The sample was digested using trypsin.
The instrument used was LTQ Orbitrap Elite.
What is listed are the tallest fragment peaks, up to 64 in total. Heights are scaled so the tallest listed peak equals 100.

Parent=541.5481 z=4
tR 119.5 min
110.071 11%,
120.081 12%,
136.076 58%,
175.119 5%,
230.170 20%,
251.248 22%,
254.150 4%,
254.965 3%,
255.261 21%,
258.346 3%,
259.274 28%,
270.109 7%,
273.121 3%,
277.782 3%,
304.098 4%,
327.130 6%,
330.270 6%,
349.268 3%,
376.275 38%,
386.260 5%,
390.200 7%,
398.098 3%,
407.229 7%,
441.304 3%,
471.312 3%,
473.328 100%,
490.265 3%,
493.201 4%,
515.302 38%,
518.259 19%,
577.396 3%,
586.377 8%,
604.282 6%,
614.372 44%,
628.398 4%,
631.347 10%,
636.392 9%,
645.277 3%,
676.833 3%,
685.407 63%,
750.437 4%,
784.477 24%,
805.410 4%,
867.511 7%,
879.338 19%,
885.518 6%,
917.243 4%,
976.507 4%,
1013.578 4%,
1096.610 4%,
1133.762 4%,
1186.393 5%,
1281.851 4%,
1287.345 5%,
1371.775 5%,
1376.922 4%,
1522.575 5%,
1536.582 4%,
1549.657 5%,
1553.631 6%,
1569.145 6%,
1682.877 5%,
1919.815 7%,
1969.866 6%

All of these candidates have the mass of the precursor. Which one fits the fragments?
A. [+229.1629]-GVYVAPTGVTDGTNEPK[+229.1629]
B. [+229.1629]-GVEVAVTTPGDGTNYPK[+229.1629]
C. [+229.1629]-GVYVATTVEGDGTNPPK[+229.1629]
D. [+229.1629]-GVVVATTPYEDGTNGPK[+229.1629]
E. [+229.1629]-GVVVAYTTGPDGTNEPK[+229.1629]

Choose B, [+229.1629]-GVEVAVTTPGDGTNYPK[+229.1629].

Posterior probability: 99%
Assignments:
* 136.076 = imm Y
* 230.170 = tag ion
* 270.109 = internal PGD
* 273.121 = internal GTN
* 327.130 = internal PGDG
* 376.275 = y1
* 386.260 = b2
* 473.328 = y2
* 515.302 = b3
* 586.377 = a4
* 614.372 = b4
* 636.392 = y3
* 685.407 = b5
* 750.437 = y4
* 784.477 = b6
* 867.511 = b7-H2O
* 885.518 = b7